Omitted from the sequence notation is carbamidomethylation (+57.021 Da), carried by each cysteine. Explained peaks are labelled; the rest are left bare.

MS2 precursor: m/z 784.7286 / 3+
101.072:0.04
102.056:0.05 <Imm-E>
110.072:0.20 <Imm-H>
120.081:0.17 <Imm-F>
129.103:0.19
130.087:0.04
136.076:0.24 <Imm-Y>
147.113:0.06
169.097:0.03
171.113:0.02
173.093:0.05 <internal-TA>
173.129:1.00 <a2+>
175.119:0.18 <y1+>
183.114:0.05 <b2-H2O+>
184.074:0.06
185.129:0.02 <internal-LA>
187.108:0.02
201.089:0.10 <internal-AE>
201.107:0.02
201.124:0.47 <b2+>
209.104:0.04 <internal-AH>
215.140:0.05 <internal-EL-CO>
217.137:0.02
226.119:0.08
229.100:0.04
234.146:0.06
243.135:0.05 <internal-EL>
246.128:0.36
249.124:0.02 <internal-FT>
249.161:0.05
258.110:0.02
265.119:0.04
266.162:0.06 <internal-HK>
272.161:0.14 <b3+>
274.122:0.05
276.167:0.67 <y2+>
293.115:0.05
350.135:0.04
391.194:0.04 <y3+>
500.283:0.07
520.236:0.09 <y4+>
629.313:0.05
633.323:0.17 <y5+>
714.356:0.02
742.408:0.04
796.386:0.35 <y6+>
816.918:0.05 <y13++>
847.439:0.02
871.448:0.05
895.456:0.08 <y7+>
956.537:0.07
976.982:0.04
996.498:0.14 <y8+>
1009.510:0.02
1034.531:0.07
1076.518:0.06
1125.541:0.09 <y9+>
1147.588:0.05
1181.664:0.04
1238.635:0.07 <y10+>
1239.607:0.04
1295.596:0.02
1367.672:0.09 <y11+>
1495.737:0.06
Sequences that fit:
* SLAEFTAHKELETVYLEDTR (0.99)
PTMs: none
Monoisotopic mass: 2351.1645 Da
Precursor error: -0.2 ppm
Explained intensity: 70%
Bond coverage: 14 of 19
Protein's organism: Neurospora crassa
Order taken from the database: S1-L2, E4-A7, H8-K9

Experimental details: Material from Neurospora crassa was analysed. Recorded for this sample: strain: FGSC 2489; genotype: wild type; medium: Vogel's salts, pre-grown on 2% sucrose; treatment: D-xylose; dose: 2 mM; time: 2 minute. Digestion of the proteins employed trypsin. Source instrument: Q Exactive.